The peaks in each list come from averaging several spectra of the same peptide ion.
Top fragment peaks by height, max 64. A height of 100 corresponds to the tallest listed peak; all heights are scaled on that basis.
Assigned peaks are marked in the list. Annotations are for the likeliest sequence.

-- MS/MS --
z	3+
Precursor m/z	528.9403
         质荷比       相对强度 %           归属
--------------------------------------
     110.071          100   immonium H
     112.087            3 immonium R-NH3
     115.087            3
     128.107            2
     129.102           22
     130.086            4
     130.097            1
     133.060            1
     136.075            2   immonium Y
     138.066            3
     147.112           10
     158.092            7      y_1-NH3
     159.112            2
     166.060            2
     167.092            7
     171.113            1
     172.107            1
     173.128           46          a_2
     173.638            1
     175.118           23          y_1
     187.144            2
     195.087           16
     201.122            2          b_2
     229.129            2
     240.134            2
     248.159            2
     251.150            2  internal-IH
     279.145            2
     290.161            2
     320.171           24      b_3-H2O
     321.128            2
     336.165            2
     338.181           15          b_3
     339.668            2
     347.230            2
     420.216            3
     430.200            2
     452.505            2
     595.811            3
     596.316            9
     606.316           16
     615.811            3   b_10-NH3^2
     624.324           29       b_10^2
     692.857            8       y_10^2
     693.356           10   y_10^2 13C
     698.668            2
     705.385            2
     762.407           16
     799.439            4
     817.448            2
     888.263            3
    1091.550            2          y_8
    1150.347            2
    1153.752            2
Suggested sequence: SIHRLC(+57.02)EITHYR
Match confidence: 0.90
PTMs: carbamidomethylation on C6 | Backbone bonds with an ion: 5 of 11 | Residues whose order the peaks leave open: S1-I2, L5-H10

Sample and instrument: Species of origin: Mus musculus. The data were collected using HCD fragmentation.